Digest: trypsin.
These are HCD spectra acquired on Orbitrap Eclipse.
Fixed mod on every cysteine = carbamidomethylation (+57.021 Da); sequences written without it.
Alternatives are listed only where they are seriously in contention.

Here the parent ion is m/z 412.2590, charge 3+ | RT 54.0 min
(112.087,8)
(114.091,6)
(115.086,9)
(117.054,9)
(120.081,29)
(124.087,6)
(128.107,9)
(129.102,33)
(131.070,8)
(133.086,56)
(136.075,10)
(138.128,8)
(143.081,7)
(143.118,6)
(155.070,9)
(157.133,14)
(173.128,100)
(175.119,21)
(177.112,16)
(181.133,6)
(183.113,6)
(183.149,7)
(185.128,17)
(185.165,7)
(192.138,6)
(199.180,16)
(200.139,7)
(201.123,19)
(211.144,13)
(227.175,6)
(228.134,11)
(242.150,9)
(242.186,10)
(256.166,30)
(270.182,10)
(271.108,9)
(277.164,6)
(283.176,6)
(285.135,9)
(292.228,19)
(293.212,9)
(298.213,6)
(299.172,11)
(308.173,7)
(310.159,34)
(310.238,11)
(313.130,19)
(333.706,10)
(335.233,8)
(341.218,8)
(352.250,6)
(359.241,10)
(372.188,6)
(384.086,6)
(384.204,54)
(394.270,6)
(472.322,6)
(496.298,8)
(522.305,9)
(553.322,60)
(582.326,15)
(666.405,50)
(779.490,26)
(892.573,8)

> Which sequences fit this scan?
  SIAALLIGHLAR (near certain)

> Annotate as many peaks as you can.
112.09: immonium R-NH3, 173.13: a2, 175.12: y1, 183.11: b2-H2O, 201.12: b2, 256.17: int. IAA, 277.16: y5^2+, 298.21: int. ALL, 308.17: int. IGH, 333.71: y6^2+, 359.24: y3, 496.30: y4, 553.32: y5, 666.41: y6, 779.49: y7, 892.57: y8

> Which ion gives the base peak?
Assignment for m/z 173.128: a2, i.e. the first 2 residues (SI), charge 1+, minus CO.

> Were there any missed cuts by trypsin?
Zero missed sites.